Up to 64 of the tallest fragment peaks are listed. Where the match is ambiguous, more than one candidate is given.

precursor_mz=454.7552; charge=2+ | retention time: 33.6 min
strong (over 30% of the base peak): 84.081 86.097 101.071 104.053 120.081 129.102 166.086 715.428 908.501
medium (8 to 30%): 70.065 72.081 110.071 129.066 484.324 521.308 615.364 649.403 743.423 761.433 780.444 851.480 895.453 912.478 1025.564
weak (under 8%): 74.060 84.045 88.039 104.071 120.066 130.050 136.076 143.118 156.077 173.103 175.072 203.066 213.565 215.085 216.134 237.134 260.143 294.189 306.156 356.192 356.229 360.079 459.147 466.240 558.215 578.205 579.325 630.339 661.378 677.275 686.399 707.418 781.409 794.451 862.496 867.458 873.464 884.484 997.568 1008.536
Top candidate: GAMKKGGIF, firm
Chemical formula: C41H69N11O10S
Monoisotopic mass: 907.4950 Da
Error: +1.0 ppm
Bond coverage: 6 of 8
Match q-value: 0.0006
Order not fixed by the main ion series: K5-G7
Fragment ions: {"166.086": "y1+", "521.308": "y5+", "649.403": "y6+", "780.444": "y7+", "851.480": "y8+", "129.066": "b2+", "630.339": "b7+", "743.423": "b8+", "101.071": "a2+", "715.428": "a8+", "908.501": "precursor+", "356.229": "KGGI internal", "84.081": "K-NH3 immonium", "86.097": "L/I immonium", "104.053": "M immonium", "120.081": "F immonium"}

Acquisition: The study's record names Homo sapiens and Human immunodeficiency virus 1. Take into account that no protease digestion was applied to these peptides. MS/MS acquired on Q Exactive HF.